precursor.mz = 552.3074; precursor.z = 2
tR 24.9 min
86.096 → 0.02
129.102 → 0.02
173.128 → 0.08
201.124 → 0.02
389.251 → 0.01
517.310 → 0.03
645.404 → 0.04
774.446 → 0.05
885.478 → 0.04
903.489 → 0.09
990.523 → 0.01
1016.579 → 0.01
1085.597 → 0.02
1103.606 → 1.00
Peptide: SLEEKQRTL (very high)
Elemental formula: C46H82N14O17 | Bond coverage: 6 of 8 | Taxon: Homo sapiens | Order not fixed by the main ion series: R7-L9
Annotation: 389.251 [y3], 517.310 [y4], 645.404 [y5], 774.446 [y6], 903.489 [y7], 1016.579 [y8], 201.124 [b2], 885.478 [y7-H2O], 173.128 [a2], 1103.606 [precursor], 86.096 [immonium L/I]

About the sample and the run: The biological material was derived from Homo sapiens. The sample: run type: fraction series; strain: SK-N-MC expressing HLA-A*02:01; material: cells; health: Ewing sarcoma; treatment: untreated; extract: HLA class I peptides (bb7.2 immunoprecipitation); fraction: 2. The experiment did not involve protease digestion of the sample. The mass spectrometer used for acquisition was Orbitrap Fusion.